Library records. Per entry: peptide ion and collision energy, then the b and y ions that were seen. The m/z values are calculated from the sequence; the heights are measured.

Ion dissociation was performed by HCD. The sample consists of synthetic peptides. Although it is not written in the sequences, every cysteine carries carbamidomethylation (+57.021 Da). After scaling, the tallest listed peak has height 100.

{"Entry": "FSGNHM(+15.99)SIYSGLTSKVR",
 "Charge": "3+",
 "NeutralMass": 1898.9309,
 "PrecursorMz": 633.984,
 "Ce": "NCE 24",
 "peaks": [[175.119,26,"y1"],[235.108,21,"b2"],[274.187,12,"y2"],[295.685,35,"y5 2+"],[352.227,22,"y6 2+"],[380.737,21,"y7 2+"],[424.253,58,"y8 2+"],[445.695,16,"b8 2+"],[489.314,52,"y4"],[505.785,56,"y9 2+"],[527.227,15,"b9 2+"],[570.743,12,"b10 2+"],[590.362,100,"y5"],[655.795,37,"b12 2+"],[679.361,24,"y12 2+"],[703.446,12,"y6"],[747.890,19,"y13 2+"],[760.468,50,"y7"],[813.883,33,"b15 2+"],[833.422,64,"y15 2+"],[847.500,68,"y8"],[863.417,33,"b16 2+"],[876.939,35,"y16 2+"],[890.383,37,"b8"],[1010.563,47,"y9"],[1053.446,20,"b9"],[1197.499,15,"b11"]]}

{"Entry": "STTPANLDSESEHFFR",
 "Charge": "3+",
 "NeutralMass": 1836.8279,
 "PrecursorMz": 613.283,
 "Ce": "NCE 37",
 "peaks": [[175.119,29,"y1"],[189.087,28,"b2"],[303.661,24,"y4 2+"],[322.187,34,"y2"],[368.182,3,"y5 2+"],[411.698,14,"y6 2+"],[469.256,61,"y3"],[476.220,4,"y7 2+"],[519.736,27,"y8 2+"],[572.267,4,"b6"],[577.249,29,"y9 2+"],[606.315,76,"y4"],[633.791,19,"y10 2+"],[690.813,20,"y11 2+"],[726.331,17,"y12 2+"],[735.357,25,"y5"],[774.857,15,"y13 2+"],[822.389,68,"y6"],[825.381,2,"y14 2+"],[951.432,28,"y7"],[1038.464,87,"y8"],[1153.491,100,"y9"],[1266.575,26,"y10"],[1380.618,21,"y11"],[1451.655,14,"y12"],[1548.708,1,"y13"]]}

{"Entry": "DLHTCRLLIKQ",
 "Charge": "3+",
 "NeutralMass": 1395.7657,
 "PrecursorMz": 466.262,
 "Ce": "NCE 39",
 "peaks": [[138.089,3,"y2 2+"],[147.076,100,"y1"],[229.118,7,"b2"],[275.171,28,"y2"],[366.177,22,"b3"],[388.255,4,"y3"],[392.182,35,"b6 2+"],[448.724,34,"b7 2+"],[467.225,4,"b4"],[505.266,17,"b8 2+"],[516.305,9,"y8 2+"],[561.808,2,"b9 2+"],[584.835,6,"y9 2+"],[783.357,6,"b6"],[896.441,9,"b7"],[930.555,7,"y7"],[1009.525,13,"b8"],[1031.603,8,"y8"]]}

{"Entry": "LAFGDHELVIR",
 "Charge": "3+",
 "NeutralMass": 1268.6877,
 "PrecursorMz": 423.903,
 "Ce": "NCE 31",
 "peaks": [[175.119,15,"y1"],[185.128,18,"b2"],[288.203,6,"y2"],[383.732,35,"y6 2+"],[387.271,10,"y3"],[441.246,14,"y7 2+"],[469.756,52,"y8 2+"],[500.355,22,"y4"],[543.291,100,"y9 2+"],[578.809,54,"y10 2+"],[629.398,29,"y5"],[766.457,10,"y6"],[770.347,2,"b7"],[881.484,4,"y7"],[938.505,15,"y8"]]}

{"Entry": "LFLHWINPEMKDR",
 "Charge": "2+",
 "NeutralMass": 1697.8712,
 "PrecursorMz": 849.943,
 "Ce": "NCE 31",
 "peaks": [[175.119,29,"y1"],[261.160,32,"b2"],[290.146,4,"y2"],[374.244,3,"b3"],[418.241,4,"y3"],[445.213,1,"y7 2+"],[511.303,39,"b4"],[549.281,11,"y4"],[594.795,6,"y9 2+"],[663.325,61,"y10 2+"],[678.324,2,"y5"],[697.382,34,"b5"],[719.867,23,"y11 2+"],[775.377,42,"y6"],[793.401,8,"y12 2+"],[810.466,13,"b6"],[889.420,55,"y7"],[924.509,10,"b7"],[1002.504,91,"y8"],[1150.604,1,"b9"],[1188.583,100,"y9"],[1325.642,22,"y10"],[1438.726,5,"y11"],[1524.767,3,"b12"]]}

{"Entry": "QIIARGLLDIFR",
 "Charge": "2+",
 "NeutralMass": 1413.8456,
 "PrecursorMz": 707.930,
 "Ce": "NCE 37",
 "peaks": [[175.119,59,"y1"],[242.150,23,"b2"],[322.187,7,"y2"],[435.271,90,"y3"],[490.798,2,"b9 2+"],[495.298,2,"y8 2+"],[530.817,3,"y9 2+"],[550.298,7,"y4"],[582.372,6,"b5"],[587.359,3,"y10 2+"],[663.382,9,"y5"],[752.478,2,"b7"],[776.466,3,"y6"],[833.488,29,"y7"],[865.562,3,"b8"],[980.589,100,"b9"],[989.589,10,"y8"],[1093.673,12,"b10"],[1240.741,10,"b11"]]}